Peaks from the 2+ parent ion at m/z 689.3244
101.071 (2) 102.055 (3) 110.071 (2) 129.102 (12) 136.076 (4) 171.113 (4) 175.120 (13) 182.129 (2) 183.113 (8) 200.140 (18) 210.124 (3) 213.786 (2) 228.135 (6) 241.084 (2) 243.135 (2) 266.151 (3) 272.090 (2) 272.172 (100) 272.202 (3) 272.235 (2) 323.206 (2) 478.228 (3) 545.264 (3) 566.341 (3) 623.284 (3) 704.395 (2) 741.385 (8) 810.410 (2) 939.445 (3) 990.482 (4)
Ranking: {"QVLES(ph)PVASDPR": "99%"}
Molecular formula: C55H93N16O23P | Calculated mass: 1376.6337 Da | Share of listed intensity explained: 75% | Bonds covered: 5 of 11 | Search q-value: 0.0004 | From protein: AO13 ankyrin (unc-44, Q17343) | Protein positions: 2952-2963 | Taxon: Caenorhabditis elegans
Peak identities: 175.12: y1 | 272.17: y2 | 545.26: y5 | 741.39: y7 | 228.14: b2 | 810.41: y8-98 | 939.45: y9-98 | 210.12: b2-18 | 323.21: b3-18 | 101.07: a1 | 200.14: a2 | 171.11: VA internal | 243.14: LE internal | 102.06: imm. E

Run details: The analysed material came from Caenorhabditis elegans. Young adult worms sonicated in PTS buffer; biotinylated proteins enriched on streptavidin agarose; reduced, alkylated, trypsin digested, detergent removed, C18 desalted. Experimental condition: material: whole animals, neuronal proteins labelled by TurboID; genotype: pan-neuronal pkc-1(A160E) gain of function; pan-neuronal TurboID; time: young adult; extract: streptavidin-enriched proteins, phosphopeptides. The digesting enzyme was trypsin. Precursors were fragmented using HCD; instrument: Q Exactive HF.